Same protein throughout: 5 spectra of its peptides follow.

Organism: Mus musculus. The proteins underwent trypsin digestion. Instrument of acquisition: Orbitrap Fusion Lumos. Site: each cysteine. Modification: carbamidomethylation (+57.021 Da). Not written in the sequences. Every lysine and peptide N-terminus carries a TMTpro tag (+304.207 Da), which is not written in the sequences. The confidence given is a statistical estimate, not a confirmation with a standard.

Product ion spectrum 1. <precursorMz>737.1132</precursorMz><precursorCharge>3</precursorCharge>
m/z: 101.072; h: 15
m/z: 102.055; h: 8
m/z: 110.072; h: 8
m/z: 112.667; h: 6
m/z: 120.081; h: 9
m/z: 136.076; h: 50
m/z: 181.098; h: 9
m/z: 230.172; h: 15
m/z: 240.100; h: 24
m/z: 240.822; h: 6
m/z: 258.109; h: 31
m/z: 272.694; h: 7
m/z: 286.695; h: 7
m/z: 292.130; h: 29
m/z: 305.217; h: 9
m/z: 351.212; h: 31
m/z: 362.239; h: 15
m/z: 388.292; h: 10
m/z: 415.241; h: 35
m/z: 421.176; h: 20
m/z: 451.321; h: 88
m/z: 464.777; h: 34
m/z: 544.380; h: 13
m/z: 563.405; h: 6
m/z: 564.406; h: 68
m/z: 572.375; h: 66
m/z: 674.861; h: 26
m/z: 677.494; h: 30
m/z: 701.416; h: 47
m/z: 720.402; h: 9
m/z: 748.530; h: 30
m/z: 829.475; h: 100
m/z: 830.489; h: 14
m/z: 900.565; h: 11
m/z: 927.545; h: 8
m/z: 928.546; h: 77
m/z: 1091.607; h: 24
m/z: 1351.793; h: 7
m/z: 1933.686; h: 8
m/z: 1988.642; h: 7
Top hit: GPIEQVYQEIAILK 0.99
Ion assignments:
m/z: 101.072; h: 15; annotation: Q immonium
m/z: 102.055; h: 8; annotation: E immonium
m/z: 110.072; h: 8; annotation: none
m/z: 112.667; h: 6; annotation: none
m/z: 120.081; h: 9; annotation: none
m/z: 136.076; h: 50; annotation: Y immonium
m/z: 181.098; h: 9; annotation: none
m/z: 230.172; h: 15; annotation: none
m/z: 240.100; h: 24; annotation: EQ-H2O internal
m/z: 240.822; h: 6; annotation: none
m/z: 258.109; h: 31; annotation: EQ internal
m/z: 272.694; h: 7; annotation: none
m/z: 286.695; h: 7; annotation: none
m/z: 292.130; h: 29; annotation: YQ internal
m/z: 305.217; h: 9; annotation: tag ion
m/z: 351.212; h: 31; annotation: none
m/z: 362.239; h: 15; annotation: b(1)
m/z: 388.292; h: 10; annotation: none
m/z: 415.241; h: 35; annotation: none
m/z: 421.176; h: 20; annotation: YQE internal
m/z: 451.321; h: 88; annotation: y(1)
m/z: 464.777; h: 34; annotation: none
m/z: 544.380; h: 13; annotation: a(3)
m/z: 563.405; h: 6; annotation: none
m/z: 564.406; h: 68; annotation: y(2)
m/z: 572.375; h: 66; annotation: b(3)
m/z: 674.861; h: 26; annotation: none
m/z: 677.494; h: 30; annotation: y(3)
m/z: 701.416; h: 47; annotation: b(4)
m/z: 720.402; h: 9; annotation: none
m/z: 748.530; h: 30; annotation: y(4)
m/z: 829.475; h: 100; annotation: b(5)
m/z: 830.489; h: 14; annotation: none
m/z: 900.565; h: 11; annotation: none
m/z: 927.545; h: 8; annotation: none
m/z: 928.546; h: 77; annotation: b(6)
m/z: 1091.607; h: 24; annotation: b(7)
m/z: 1351.793; h: 7; annotation: none
m/z: 1933.686; h: 8; annotation: none
m/z: 1988.642; h: 7; annotation: none

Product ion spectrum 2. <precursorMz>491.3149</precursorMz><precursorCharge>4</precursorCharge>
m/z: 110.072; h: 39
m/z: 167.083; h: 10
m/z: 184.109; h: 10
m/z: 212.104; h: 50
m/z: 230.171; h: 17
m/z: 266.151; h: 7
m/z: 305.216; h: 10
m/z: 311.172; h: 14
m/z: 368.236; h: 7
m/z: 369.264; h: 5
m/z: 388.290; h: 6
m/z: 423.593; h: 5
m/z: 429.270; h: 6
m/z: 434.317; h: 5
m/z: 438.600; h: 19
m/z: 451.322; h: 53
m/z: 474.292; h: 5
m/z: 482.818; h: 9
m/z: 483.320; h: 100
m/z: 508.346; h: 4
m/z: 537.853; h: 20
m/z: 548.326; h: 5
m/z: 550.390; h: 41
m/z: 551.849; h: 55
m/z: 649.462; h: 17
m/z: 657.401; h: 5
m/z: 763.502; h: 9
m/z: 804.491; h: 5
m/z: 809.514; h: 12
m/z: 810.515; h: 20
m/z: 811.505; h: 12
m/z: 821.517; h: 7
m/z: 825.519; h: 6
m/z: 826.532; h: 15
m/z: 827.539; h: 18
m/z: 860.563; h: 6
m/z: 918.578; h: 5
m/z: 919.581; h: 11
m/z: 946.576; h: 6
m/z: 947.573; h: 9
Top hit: KLDHPNVVK 0.99
Ion assignments:
m/z: 110.072; h: 39; annotation: H immonium
m/z: 167.083; h: 10; annotation: none
m/z: 184.109; h: 10; annotation: PN-CO internal
m/z: 212.104; h: 50; annotation: PN internal
m/z: 230.171; h: 17; annotation: none
m/z: 266.151; h: 7; annotation: none
m/z: 305.216; h: 10; annotation: tag ion
m/z: 311.172; h: 14; annotation: PNV internal
m/z: 368.236; h: 7; annotation: b(4)+++
m/z: 369.264; h: 5; annotation: b(1)++
m/z: 388.290; h: 6; annotation: none
m/z: 423.593; h: 5; annotation: none
m/z: 429.270; h: 6; annotation: none
m/z: 434.317; h: 5; annotation: none
m/z: 438.600; h: 19; annotation: b(6)+++
m/z: 451.322; h: 53; annotation: y(1)
m/z: 474.292; h: 5; annotation: none
m/z: 482.818; h: 9; annotation: none
m/z: 483.320; h: 100; annotation: b(3)++
m/z: 508.346; h: 4; annotation: none
m/z: 537.853; h: 20; annotation: none
m/z: 548.326; h: 5; annotation: none
m/z: 550.390; h: 41; annotation: y(2)
m/z: 551.849; h: 55; annotation: b(4)++
m/z: 649.462; h: 17; annotation: y(3)
m/z: 657.401; h: 5; annotation: b(6)++
m/z: 763.502; h: 9; annotation: y(4)
m/z: 804.491; h: 5; annotation: none
m/z: 809.514; h: 12; annotation: none
m/z: 810.515; h: 20; annotation: none
m/z: 811.505; h: 12; annotation: none
m/z: 821.517; h: 7; annotation: none
m/z: 825.519; h: 6; annotation: none
m/z: 826.532; h: 15; annotation: none
m/z: 827.539; h: 18; annotation: none
m/z: 860.563; h: 6; annotation: y(5)
m/z: 918.578; h: 5; annotation: none
m/z: 919.581; h: 11; annotation: none
m/z: 946.576; h: 6; annotation: none
m/z: 947.573; h: 9; annotation: none

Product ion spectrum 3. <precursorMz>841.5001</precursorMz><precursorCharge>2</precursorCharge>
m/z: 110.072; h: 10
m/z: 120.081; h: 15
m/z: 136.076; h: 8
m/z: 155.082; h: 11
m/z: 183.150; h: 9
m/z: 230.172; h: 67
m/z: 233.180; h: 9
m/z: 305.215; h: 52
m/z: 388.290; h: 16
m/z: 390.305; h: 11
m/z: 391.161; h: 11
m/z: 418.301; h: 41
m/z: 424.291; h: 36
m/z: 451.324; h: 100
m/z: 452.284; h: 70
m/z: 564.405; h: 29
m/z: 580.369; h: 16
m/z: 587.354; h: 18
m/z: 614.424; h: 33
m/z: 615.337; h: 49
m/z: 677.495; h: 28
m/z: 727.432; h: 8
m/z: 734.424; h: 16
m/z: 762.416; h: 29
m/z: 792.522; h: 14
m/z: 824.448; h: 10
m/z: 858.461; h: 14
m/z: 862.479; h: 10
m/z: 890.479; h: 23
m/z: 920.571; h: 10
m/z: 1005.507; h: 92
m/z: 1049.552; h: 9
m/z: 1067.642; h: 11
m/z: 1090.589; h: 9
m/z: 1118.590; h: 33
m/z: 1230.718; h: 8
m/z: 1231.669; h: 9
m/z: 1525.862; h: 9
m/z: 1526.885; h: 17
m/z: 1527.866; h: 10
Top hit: FYFQDLIK 0.99
Ion assignments:
m/z: 110.072; h: 10; annotation: none
m/z: 120.081; h: 15; annotation: F immonium
m/z: 136.076; h: 8; annotation: Y immonium
m/z: 155.082; h: 11; annotation: none
m/z: 183.150; h: 9; annotation: none
m/z: 230.172; h: 67; annotation: none
m/z: 233.180; h: 9; annotation: none
m/z: 305.215; h: 52; annotation: tag ion
m/z: 388.290; h: 16; annotation: none
m/z: 390.305; h: 11; annotation: none
m/z: 391.161; h: 11; annotation: FQD internal
m/z: 418.301; h: 41; annotation: none
m/z: 424.291; h: 36; annotation: a(1)
m/z: 451.324; h: 100; annotation: y(1)
m/z: 452.284; h: 70; annotation: b(1)
m/z: 564.405; h: 29; annotation: y(2)
m/z: 580.369; h: 16; annotation: none
m/z: 587.354; h: 18; annotation: a(2)
m/z: 614.424; h: 33; annotation: none
m/z: 615.337; h: 49; annotation: b(2)
m/z: 677.495; h: 28; annotation: y(3)
m/z: 727.432; h: 8; annotation: none
m/z: 734.424; h: 16; annotation: a(3)
m/z: 762.416; h: 29; annotation: b(3)
m/z: 792.522; h: 14; annotation: y(4)
m/z: 824.448; h: 10; annotation: none
m/z: 858.461; h: 14; annotation: none
m/z: 862.479; h: 10; annotation: a(4)
m/z: 890.479; h: 23; annotation: b(4)
m/z: 920.571; h: 10; annotation: y(5)
m/z: 1005.507; h: 92; annotation: b(5)
m/z: 1049.552; h: 9; annotation: none
m/z: 1067.642; h: 11; annotation: y(6)
m/z: 1090.589; h: 9; annotation: a(6)
m/z: 1118.590; h: 33; annotation: b(6)
m/z: 1230.718; h: 8; annotation: y(7)
m/z: 1231.669; h: 9; annotation: b(7)
m/z: 1525.862; h: 9; annotation: none
m/z: 1526.885; h: 17; annotation: none
m/z: 1527.866; h: 10; annotation: none

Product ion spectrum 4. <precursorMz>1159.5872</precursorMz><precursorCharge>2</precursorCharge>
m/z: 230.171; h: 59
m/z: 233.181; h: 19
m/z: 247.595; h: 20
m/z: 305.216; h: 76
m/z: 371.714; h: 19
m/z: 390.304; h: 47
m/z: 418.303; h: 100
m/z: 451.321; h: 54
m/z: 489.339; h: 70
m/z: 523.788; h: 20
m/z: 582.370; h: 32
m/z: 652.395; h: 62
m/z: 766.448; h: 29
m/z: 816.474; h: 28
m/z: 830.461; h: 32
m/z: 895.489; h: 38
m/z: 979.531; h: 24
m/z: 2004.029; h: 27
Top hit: LAYNENDNTYYAMK 0.99
Ion assignments:
m/z: 230.171; h: 59; annotation: none
m/z: 233.181; h: 19; annotation: none
m/z: 247.595; h: 20; annotation: none
m/z: 305.216; h: 76; annotation: tag ion
m/z: 371.714; h: 19; annotation: none
m/z: 390.304; h: 47; annotation: a(1)
m/z: 418.303; h: 100; annotation: b(1)
m/z: 451.321; h: 54; annotation: y(1)
m/z: 489.339; h: 70; annotation: b(2)
m/z: 523.788; h: 20; annotation: none
m/z: 582.370; h: 32; annotation: y(2)
m/z: 652.395; h: 62; annotation: b(3)
m/z: 766.448; h: 29; annotation: b(4)
m/z: 816.474; h: 28; annotation: y(4)
m/z: 830.461; h: 32; annotation: none
m/z: 895.489; h: 38; annotation: b(5)
m/z: 979.531; h: 24; annotation: y(5)
m/z: 2004.029; h: 27; annotation: none

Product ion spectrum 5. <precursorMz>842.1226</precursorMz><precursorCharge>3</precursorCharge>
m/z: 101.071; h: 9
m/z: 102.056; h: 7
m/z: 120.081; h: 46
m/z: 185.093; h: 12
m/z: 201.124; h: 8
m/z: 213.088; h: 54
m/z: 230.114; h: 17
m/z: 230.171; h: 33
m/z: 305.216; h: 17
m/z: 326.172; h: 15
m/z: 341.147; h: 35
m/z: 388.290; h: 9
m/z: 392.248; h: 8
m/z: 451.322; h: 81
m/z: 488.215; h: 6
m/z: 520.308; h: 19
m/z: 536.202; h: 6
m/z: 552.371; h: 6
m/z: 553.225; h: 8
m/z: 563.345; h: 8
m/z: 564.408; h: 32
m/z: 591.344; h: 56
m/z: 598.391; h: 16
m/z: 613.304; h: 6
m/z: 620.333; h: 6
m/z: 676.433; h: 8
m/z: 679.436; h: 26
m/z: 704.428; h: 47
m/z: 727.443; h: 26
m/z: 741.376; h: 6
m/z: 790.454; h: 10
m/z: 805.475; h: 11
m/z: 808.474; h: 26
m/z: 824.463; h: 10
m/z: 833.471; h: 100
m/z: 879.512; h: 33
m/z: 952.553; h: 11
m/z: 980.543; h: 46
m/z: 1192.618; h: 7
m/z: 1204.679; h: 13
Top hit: SQALEFPDQPDIAEDLK 0.99
Ion assignments:
m/z: 101.071; h: 9; annotation: Q immonium
m/z: 102.056; h: 7; annotation: E immonium
m/z: 120.081; h: 46; annotation: F immonium
m/z: 185.093; h: 12; annotation: PD-CO internal
m/z: 201.124; h: 8; annotation: none
m/z: 213.088; h: 54; annotation: PD internal
m/z: 230.114; h: 17; annotation: none
m/z: 230.171; h: 33; annotation: none
m/z: 305.216; h: 17; annotation: tag ion
m/z: 326.172; h: 15; annotation: PDI internal
m/z: 341.147; h: 35; annotation: PDQ internal
m/z: 388.290; h: 9; annotation: none
m/z: 392.248; h: 8; annotation: b(1)
m/z: 451.322; h: 81; annotation: y(1)
m/z: 488.215; h: 6; annotation: FPDQ internal
m/z: 520.308; h: 19; annotation: b(2)
m/z: 536.202; h: 6; annotation: none
m/z: 552.371; h: 6; annotation: none
m/z: 553.225; h: 8; annotation: PDQPD internal
m/z: 563.345; h: 8; annotation: a(3)
m/z: 564.408; h: 32; annotation: y(2)
m/z: 591.344; h: 56; annotation: b(3)
m/z: 598.391; h: 16; annotation: none
m/z: 613.304; h: 6; annotation: none
m/z: 620.333; h: 6; annotation: none
m/z: 676.433; h: 8; annotation: a(4)
m/z: 679.436; h: 26; annotation: y(3)
m/z: 704.428; h: 47; annotation: b(4)
m/z: 727.443; h: 26; annotation: none
m/z: 741.376; h: 6; annotation: none
m/z: 790.454; h: 10; annotation: none
m/z: 805.475; h: 11; annotation: a(5)
m/z: 808.474; h: 26; annotation: y(4)
m/z: 824.463; h: 10; annotation: none
m/z: 833.471; h: 100; annotation: b(5)
m/z: 879.512; h: 33; annotation: y(5)
m/z: 952.553; h: 11; annotation: none
m/z: 980.543; h: 46; annotation: b(6)
m/z: 1192.618; h: 7; annotation: b(8)
m/z: 1204.679; h: 13; annotation: y(8)

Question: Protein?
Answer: Calcium/calmodulin-dependent protein kinase kinase 2 (Camkk2, Q8C078).

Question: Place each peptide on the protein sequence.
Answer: LAYNENDNTYYAMK (181-194), GPIEQVYQEIAILK (228-241), KLDHPNVVK (242-250), FYFQDLIK (291-298), SQALEFPDQPDIAEDLK (404-420).

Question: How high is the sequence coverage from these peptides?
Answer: 11% of the sequence (62 out of 588 residues).